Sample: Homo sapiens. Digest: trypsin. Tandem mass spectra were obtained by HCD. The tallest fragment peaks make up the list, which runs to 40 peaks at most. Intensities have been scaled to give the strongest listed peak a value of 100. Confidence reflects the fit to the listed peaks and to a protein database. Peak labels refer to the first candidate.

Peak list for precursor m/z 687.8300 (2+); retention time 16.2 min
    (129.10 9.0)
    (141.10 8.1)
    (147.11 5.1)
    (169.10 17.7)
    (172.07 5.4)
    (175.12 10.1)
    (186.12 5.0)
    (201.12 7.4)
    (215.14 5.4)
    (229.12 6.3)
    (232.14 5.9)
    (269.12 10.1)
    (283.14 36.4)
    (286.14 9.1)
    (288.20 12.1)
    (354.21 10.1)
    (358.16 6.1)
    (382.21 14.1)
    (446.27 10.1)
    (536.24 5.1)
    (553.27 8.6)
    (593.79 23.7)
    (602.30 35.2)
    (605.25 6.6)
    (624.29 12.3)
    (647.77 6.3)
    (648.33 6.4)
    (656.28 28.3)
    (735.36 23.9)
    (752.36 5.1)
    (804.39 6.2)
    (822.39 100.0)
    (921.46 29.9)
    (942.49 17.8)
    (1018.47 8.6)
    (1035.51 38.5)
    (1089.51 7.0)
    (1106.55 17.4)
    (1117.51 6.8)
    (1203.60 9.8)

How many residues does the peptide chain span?
The peptide has 14 residues.

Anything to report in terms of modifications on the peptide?
Yes, report carbamylation on the N-terminus.

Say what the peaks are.
- 175.12: y1+
- 232.14: y2+
- 446.27: y4+
- 648.33: y6+
- 735.36: y7+
- 822.39: y8+
- 921.46: y9+
- 1035.51: y10+
- 1106.55: y11+
- 1203.60: y12+
- 602.30: y12++
- 172.07: b2+
- 269.12: b3+
- 553.27: b6+
- 804.39: y8-H2O+
- 1018.47: y10-NH3+
- 1089.51: y11-NH3+
- 593.79: y12-NH3++
- 536.24: b6-NH3+
- 141.10: AP-CO internal
- 169.10: AP internal
- 201.12: DL-CO internal
- 215.14: LT internal
- 229.12: DL internal
- 283.14: PAN internal
- 382.21: PANV internal

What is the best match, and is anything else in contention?
(carb)-GAPANVSSSDLTGR
Estimated confidence: 99%

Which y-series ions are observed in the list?
y1, y2, y4, y6, y7, y8, y9, y10, y11 and y12.

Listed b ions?
b2, b3 and b6.